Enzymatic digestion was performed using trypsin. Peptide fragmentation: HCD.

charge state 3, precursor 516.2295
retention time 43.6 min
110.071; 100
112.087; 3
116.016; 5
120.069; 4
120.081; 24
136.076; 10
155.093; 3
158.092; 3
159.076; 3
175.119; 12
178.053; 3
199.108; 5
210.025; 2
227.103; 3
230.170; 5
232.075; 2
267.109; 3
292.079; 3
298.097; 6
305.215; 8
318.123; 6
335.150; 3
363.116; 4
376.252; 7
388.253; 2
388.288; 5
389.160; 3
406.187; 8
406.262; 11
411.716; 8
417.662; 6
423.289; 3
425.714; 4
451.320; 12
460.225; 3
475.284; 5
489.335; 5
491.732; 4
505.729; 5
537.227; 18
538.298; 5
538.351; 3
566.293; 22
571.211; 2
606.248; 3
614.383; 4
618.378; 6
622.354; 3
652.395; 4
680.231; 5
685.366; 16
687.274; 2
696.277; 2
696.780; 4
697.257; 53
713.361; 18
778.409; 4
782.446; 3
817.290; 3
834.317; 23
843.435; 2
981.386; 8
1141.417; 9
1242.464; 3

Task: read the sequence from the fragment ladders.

The precursor ion (m/z 516.2295, charge 3+) has a neutral mass of 1545.667 Da.

y series, C-terminal end first, starting from the mass of water plus a proton (19.018):
y1 175.119: +156.101 = R
y2 335.150: +160.031 = C(+57.02)
y3 406.187: +71.037 = A
y4 537.227: +131.040 = M
y5 697.257: +160.030 = C(+57.02)
y6 834.317: +137.060 = H
y7 981.386: +147.069 = F
y8 1141.417: +160.031 = C(+57.02)
Step from the last y ion to MH+: 405.26 = T with the terminal +304.21

Starting from a proton (1.007), the b series reads from the N-terminus:
b1 406.262: +405.255 = T with the terminal +304.21
b2 566.293: +160.031 = C(+57.02)
b3 713.361: +147.068 = F

The peptide assignment is (+304.21)-TC(+57.02)FHC(+57.02)MAC(+57.02)R, for which the calculated mass is 1545.663 Da.

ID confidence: almost certain
Fragment ions:
110.071: Imm-H
112.087: Imm-R-NH3
120.081: Imm-F
158.092: y1-NH3
175.119: y1
232.075: int. AC(+57.02)
292.079: int. C(+57.02)M
298.097: int. HC(+57.02)
305.215: whole tag
318.123: y2-NH3
335.150: y2
363.116: int. C(+57.02)MA
389.160: y3-NH3
406.187: y3
406.262: b1
417.662: y6^2
425.714: b4^2
505.729: b5^2
537.227: y4
538.298: a2
566.293: b2
571.211: y8^2
680.231: y5-NH3
685.366: a3
697.257: y5
713.361: b3
817.290: y6-NH3
834.317: y6
981.386: y7
1141.417: y8